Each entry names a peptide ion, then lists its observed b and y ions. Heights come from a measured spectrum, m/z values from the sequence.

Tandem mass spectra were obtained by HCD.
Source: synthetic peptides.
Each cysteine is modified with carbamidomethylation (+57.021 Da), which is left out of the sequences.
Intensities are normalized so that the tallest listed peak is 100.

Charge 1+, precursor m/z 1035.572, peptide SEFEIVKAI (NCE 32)
217.082 30 b2
331.234 24 y3
364.150 40 b3
430.302 8 y4
493.193 100 b4
543.386 2 y5
606.277 31 b5
705.345 7 b6
904.477 20 b8

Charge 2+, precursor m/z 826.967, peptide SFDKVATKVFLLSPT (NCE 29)
120.066 1 y1
217.118 100 y2
235.108 6 b2
304.150 30 y3
350.135 5 b3
478.230 5 b4
562.311 1 b10++
577.298 16 b5
618.853 3 b11++
648.335 10 b6
652.403 2 y12++
675.395 3 b12++
677.387 1 y6
709.916 5 y13++
718.911 7 b13++
749.383 6 b7
767.437 2 b14++
877.478 3 b8
904.550 1 y8
976.546 5 b9
1005.598 2 y9
1076.635 5 y10
1123.615 4 b10
1175.703 2 y11
1236.699 6 b11
1349.783 11 b12
1418.825 3 y13
1436.815 15 b13

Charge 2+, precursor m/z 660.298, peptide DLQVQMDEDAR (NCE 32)
175.119 11 y1
229.118 36 b2
246.156 56 y2
357.177 62 b3
361.183 10 y3
456.245 10 b4
490.226 20 y4
605.253 33 y5
736.293 66 y6
864.352 100 y7
963.420 100 y8
1074.441 14 b9
1091.479 20 y9